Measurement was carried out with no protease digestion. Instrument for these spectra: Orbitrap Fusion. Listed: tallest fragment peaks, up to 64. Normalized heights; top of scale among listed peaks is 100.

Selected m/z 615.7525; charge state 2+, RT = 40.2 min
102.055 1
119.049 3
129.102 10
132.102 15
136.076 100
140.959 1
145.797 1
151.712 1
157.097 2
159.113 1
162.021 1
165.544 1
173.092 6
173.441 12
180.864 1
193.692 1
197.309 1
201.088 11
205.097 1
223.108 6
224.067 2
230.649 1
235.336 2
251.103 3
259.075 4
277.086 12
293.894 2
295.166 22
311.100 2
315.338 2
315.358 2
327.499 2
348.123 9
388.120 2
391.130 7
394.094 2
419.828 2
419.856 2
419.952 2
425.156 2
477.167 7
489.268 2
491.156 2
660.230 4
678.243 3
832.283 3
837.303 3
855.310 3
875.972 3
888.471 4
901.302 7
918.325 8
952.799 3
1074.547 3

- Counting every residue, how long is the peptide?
  11 amino acid residues.

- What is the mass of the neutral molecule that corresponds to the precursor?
  In daltons, 1229.490, from (m/z − 1.00728) × 2.

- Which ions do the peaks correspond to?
  - y1+, 132.102
- y2+, 295.166
- b2+, 201.088
- b3+, 348.123
- b4+, 477.167
- b6+, 678.243
- b6-H2O+, 660.230
- b8-NH3+, 832.283
- b9-H2O+, 918.325
- a2+, 173.092
- internal-SY-CO, 223.108
- internal-SY, 251.103
- internal-EM[+15.9949]-H2O, 259.075
- internal-EM[+15.9949], 277.086
- internal-M[+15.9949]EN, 391.130
- immonium E, 102.055
- immonium Y, 136.076

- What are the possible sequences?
  AEM[+15.9949]ENSNGSYL
Chance of being right: 99%

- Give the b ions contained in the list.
  b2, b3, b4 and b6.

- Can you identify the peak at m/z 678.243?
  The peak at m/z 678.243 is b6+: the first 6 residues (AEMENS), charge 1+.